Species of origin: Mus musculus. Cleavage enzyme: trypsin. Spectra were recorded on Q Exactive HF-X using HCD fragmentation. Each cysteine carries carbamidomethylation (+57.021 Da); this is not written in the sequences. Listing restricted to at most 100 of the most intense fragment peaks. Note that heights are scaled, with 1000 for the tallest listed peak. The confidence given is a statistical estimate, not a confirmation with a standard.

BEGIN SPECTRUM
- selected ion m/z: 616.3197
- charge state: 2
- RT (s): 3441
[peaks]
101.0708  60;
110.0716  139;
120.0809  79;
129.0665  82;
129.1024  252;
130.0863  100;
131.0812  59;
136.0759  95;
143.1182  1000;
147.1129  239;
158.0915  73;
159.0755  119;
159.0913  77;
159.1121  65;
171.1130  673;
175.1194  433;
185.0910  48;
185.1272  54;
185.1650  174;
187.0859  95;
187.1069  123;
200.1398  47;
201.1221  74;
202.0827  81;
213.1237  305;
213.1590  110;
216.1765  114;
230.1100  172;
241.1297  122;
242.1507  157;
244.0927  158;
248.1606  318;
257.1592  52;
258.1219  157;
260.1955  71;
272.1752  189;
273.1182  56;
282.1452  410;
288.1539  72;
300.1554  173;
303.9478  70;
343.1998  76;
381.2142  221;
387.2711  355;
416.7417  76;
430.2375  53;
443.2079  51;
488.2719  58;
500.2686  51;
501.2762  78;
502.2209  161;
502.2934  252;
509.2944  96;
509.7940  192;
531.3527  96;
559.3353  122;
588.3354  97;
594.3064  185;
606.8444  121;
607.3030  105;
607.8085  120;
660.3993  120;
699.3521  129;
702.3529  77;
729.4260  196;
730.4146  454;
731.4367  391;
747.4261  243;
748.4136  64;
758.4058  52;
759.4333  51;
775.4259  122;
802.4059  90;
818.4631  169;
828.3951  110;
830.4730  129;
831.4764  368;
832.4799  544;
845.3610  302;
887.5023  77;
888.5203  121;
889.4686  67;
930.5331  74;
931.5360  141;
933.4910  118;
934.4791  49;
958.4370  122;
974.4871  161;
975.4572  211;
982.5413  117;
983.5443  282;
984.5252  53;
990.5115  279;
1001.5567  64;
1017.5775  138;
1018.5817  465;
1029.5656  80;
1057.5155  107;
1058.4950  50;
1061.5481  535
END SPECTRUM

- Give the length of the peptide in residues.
  The peptide is 10 residues long.

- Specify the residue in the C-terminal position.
  R, that is, arginine.

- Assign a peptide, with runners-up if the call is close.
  {"TREDLDDLVR": 0.99}

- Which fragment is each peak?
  {"y1-NH3": 158.0915, "y1": 175.1194, "b2-NH3": 241.1297, "y2-NH3": 257.1592, "y5-H2O++": 300.1554, "y3": 387.2711, "b4": 502.2209, "y4": 502.2934, "prec-H2O++": 607.3030, "prec-NH3++": 607.8085, "y6": 730.4146, "y7-NH3": 828.3951, "b7": 845.3610, "b8": 958.4370, "y8": 974.4871, "b9": 1057.5155}

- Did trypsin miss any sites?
  Total missed: 1 (after R2).